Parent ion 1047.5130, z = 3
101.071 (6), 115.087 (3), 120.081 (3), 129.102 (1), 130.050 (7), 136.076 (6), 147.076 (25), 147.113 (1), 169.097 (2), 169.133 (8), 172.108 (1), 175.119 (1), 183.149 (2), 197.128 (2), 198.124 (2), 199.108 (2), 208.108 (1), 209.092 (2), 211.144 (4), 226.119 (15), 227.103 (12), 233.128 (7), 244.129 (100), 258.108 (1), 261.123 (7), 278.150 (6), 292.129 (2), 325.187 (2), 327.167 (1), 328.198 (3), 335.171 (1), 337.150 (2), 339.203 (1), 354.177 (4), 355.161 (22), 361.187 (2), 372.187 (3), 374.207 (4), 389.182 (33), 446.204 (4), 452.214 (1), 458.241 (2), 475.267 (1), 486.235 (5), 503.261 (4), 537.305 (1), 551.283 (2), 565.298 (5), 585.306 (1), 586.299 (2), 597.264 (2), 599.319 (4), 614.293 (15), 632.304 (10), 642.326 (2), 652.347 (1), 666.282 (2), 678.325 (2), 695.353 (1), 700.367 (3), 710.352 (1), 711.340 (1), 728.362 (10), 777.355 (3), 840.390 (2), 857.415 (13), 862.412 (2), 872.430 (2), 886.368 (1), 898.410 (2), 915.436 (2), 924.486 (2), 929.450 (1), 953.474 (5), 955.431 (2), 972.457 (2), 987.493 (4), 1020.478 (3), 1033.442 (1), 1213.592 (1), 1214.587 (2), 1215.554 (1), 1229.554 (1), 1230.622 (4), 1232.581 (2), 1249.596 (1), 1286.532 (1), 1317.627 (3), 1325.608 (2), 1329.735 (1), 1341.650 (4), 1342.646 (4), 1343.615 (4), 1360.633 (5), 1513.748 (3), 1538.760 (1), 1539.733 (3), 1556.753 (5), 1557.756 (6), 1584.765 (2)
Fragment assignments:
mz,ion
147.08,y1 +Q
244.13,y2 +P
372.19,y3 +Q
632.30,y5 +PY
857.42,y7 +PQ
1020.48,y8 +Y
1230.62,y10 +PL
1584.77,y13 +PEQ
328.20,b3 +IGR[+0.9840]
475.27,b4 +F
695.35,b6 +GY
915.44,b8 +GY
972.46,b9 +G
1232.58,b11 +PY
1360.63,b12 +Q
1556.75,b14 +PV
130.05,y1-NH3
226.12,y2-H2O
227.10,y2-NH3
354.18,y3-H2O
355.16,y3-NH3
840.39,y7-NH3
1213.59,y10-NH3
1341.65,y11-NH3
458.24,b4-NH3
678.33,b6-NH3
898.41,b8-NH3
955.43,b9-NH3
1215.55,b11-NH3
1343.62,b12-NH3
1539.73,b14-NH3
169.13,internal PV-CO
183.15,internal PL-CO
197.13,internal PV
211.14,internal PL
233.13,internal PY-CO
258.11,internal EQ
261.12,internal PY
292.13,internal YQ
325.19,internal QPV
339.20,internal QPL
374.21,internal PLY
389.18,internal PYQ
446.20,internal GPYQ
452.21,internal PEQP
486.24,internal PYQP
551.28,internal PVPEQ
565.30,internal PEQPL
585.31,internal PYQPV
599.32,internal PLYPQ
614.29,internal PQPYQ
728.36,internal PEQPLY
101.07,imm(Q)
120.08,imm(F)
136.08,imm(Y)
1214.59,y10-NH3 13C
1342.65,y11-NH3 13C
1557.76,b14 13C
Matches:
#1 IGR[+0.9840]FGYGYGPYQPVPEQPLYPQPYQPQ - almost certain
Modified residues: citrullination on R3
Calculated monoisotopic mass: 3139.5080 Da
Precursor error: +2.9 ppm
Matched intensity: 83%
Bond coverage: 15 of 26
Organism: Homo sapiens
Observed mass: 3139.517 Da
Order not fixed by the main ion series: I1-R3, G5-Y6, G7-Y8, P10-Y11, P13-V14, P15-Q17, P18-L19, P21-Q22, P23-Y24

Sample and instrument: The sample was taken from Homo sapiens. Conditions of this sample: material: saliva; clinical group: healthy; fraction: 2. The method of fragmentation was HCD.